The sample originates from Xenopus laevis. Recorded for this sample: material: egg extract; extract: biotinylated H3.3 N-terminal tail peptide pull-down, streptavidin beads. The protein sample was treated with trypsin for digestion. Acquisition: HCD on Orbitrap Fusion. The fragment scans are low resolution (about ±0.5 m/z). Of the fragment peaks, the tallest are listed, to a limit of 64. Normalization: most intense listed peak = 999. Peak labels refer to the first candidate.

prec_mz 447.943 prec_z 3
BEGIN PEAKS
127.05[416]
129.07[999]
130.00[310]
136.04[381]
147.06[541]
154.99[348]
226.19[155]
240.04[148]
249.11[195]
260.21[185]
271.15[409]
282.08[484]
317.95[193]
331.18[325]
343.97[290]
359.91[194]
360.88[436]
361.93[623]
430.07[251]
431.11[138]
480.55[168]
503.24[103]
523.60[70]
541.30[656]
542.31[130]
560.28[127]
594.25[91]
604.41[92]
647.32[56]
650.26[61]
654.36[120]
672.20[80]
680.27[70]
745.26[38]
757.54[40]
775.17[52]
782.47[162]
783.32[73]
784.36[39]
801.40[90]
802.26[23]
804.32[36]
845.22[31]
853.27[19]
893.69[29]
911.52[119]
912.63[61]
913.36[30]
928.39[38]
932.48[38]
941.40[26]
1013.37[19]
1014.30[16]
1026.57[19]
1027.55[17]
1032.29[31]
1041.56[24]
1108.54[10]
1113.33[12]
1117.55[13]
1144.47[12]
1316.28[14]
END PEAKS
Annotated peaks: 147.06 [y1]; 260.21 [y2]; 331.18 [y3]; 541.30 [y5]; 271.15 [y5^2+]; 654.36 [y6]; 782.47 [y7]; 911.52 [y8]; 594.25 [y10^2+]; 154.99 [b2]; 317.95 [b3]; 560.28 [b5]; 801.40 [b7]; 129.07 [y1-H2O]; 127.05 [a2]; 136.04 [Y immonium]; 542.31 [y5 isotope]; 783.32 [y7 isotope]; 802.26 [b7 isotope]; 912.63 [y8 isotope]
Match: GPYLEKLPIALK
Match probability: 99%
Alternatives: none in contention
Modifications: none
Formula: C65H108N14O16
Share of listed intensity explained: 55%
Bond coverage: 9 of 11
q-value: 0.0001
Observed mass: 1340.807 Da
Residues whose order the peaks leave open: G1-P2, P8-I9